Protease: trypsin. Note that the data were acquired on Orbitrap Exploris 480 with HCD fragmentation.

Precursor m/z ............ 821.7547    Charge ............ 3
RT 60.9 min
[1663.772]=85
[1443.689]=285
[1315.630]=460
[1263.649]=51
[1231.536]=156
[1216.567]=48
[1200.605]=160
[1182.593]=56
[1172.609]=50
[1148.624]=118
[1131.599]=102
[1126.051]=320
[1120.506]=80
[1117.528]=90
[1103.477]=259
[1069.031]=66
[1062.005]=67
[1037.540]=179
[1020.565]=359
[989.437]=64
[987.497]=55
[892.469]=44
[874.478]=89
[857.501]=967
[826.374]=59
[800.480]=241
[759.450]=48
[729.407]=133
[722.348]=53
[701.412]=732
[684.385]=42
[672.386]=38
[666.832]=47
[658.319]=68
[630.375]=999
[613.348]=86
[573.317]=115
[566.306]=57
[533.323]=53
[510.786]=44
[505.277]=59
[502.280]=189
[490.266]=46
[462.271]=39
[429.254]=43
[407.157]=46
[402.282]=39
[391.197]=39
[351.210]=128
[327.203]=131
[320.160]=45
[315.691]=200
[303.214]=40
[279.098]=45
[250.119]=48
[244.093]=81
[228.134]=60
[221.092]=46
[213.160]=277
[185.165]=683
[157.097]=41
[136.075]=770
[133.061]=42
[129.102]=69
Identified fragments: y2 +RK 303.214; y3 +V 402.282; y4 +M 533.323; y5 +P 630.375; y5²⁺ 315.691; y6 +A 701.412; y6²⁺ 351.210; y7 +V 800.480; y8 +G 857.501; y8²⁺ 429.254; y9 +Y 1020.565; y9²⁺ 510.786; y10 +Q 1148.624; y11 +D 1263.649; y16²⁺ 987.497; y17²⁺ +Y 1069.031; y18²⁺ +N 1126.051; y19²⁺ +I 1182.593; b2 +VI 213.160; b3 +N 327.203; b4 +Y 490.266; b6 +LR 759.450; b7 +D 874.478; b8 +Y 1037.540; b9 +Y 1200.605; b10 +D 1315.630; b10²⁺ 658.319; b11 +Q 1443.689; b11²⁺ 722.348; b13 +YG 1663.772; y1-H2O 129.102; y5-NH3 613.348; y6-NH3 684.385; y10-NH3 1131.599; y10-NH3²⁺ 566.306; y18-NH3²⁺ 1117.528; a2 185.165; a4 462.271; a9 1172.609; internal GV 157.097; internal YG 221.092; internal IN 228.134; internal DQ 244.093; internal DY 279.098; internal YGV 320.160; internal INY 391.197; internal YDQ 407.157; immonium Y 136.075
Leading candidate: VINYLRDYYDQYGVAPMVRK (prob. 99%)
Elemental formula: C113H171N29O31S; Share of listed intensity explained: 86%; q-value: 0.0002; Measured neutral mass: 2462.242 Da; Order not shown by the fragments: L5-R6, R19-K20